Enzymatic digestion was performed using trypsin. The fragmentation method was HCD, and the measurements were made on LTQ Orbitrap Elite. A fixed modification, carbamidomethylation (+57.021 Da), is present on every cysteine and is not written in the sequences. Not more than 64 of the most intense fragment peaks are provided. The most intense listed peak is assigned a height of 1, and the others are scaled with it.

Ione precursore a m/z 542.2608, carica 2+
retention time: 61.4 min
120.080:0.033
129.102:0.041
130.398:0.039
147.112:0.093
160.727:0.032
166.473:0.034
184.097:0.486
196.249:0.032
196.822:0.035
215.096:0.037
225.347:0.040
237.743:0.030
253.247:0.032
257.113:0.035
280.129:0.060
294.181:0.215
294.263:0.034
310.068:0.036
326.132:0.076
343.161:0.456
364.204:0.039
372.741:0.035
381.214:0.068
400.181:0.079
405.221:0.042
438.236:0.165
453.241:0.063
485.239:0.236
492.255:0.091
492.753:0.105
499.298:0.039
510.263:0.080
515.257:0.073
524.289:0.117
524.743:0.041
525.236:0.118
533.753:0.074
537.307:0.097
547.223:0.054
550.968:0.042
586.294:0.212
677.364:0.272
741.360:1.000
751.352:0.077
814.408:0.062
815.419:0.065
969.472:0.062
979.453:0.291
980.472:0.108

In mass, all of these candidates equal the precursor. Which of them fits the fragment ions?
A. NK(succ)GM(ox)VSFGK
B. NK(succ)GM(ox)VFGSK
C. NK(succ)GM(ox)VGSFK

C, that is, NK(succ)GM(ox)VGSFK.

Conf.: strong
Assigned peaks: 120.080: immonium F; 129.102: y1-H2O; 147.112: y1; 294.181: y2; 326.132: b2-NH3; 343.161: b2; 381.214: y3; 400.181: b3; 438.236: y4; 453.241: y8-CH4SO++; 485.239: y8++; 510.263: precursor-CH4SO++; 533.753: precursor-NH3++; 537.307: y5; 547.223: b4; 677.364: y7-CH4SO; 741.360: y7; 969.472: y8